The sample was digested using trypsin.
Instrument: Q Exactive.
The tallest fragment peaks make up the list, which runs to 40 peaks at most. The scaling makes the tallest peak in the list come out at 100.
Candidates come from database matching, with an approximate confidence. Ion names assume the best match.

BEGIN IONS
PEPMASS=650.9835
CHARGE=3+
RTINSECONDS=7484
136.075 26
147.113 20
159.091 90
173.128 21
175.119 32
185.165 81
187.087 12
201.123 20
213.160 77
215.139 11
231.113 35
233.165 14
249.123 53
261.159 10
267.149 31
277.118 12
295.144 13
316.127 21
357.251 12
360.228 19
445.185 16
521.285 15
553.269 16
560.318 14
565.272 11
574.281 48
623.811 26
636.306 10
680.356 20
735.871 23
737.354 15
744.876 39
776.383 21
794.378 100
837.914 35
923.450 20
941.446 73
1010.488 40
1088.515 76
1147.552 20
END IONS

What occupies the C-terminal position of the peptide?
Arginine (R).

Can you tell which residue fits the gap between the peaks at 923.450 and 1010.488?
The step is 87.038; serine (S) has residue mass 87.032 and matches it.

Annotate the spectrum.
y1 +R (175.119), y4 +EQK (560.318), y6 +TD (776.383), y7 +F (923.450), y8 +S (1010.488), y9 +H (1147.552), y9++ (574.281), y10++ +V (623.811), y11++ +I (680.356), y12++ +E (744.876), y13++ +W (837.914), b2 +EF (277.118), b7 (941.446), y9-H2O++ (565.272), y12-H2O++ (735.871), b3-H2O (445.185), a2 (249.123), internal IV-CO (185.165), internal IV (213.160), internal WE (316.127), imm. W (159.091)

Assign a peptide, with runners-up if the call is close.
EFWEIVHSFTDEQKR
Chance of being right: 0.99

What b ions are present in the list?
b2 and b7.